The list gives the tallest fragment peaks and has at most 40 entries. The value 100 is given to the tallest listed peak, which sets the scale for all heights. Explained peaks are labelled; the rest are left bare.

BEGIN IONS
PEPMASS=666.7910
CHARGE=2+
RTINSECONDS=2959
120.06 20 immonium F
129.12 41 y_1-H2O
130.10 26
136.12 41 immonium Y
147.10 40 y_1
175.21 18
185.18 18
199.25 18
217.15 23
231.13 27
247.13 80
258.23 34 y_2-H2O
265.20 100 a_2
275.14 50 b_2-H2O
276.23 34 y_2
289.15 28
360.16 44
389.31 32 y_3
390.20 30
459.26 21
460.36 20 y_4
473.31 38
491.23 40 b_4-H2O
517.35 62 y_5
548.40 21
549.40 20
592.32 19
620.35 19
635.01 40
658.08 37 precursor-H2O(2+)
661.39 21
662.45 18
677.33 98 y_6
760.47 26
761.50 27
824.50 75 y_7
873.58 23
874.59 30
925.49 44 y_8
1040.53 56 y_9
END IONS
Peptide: EYDTFC(+57.02)GAIEK (firm)
Modified residues: carbamidomethylation on C6
Calculated mass: 1331.5704 Da
Share of listed intensity explained: 56%
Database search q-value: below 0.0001
Measured neutral mass: 1331.567 Da
Stretches of unproven order: E1-Y2

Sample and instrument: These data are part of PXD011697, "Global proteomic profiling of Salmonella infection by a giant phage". The sample: organism: Salmonella enterica serovar Typhimurium; material: cells; medium: M9CA medium with glucose. Enzyme used for proteolysis: trypsin. The measurements were made on Orbitrap Fusion Lumos. Expect fragment mass errors of up to 0.5 m/z.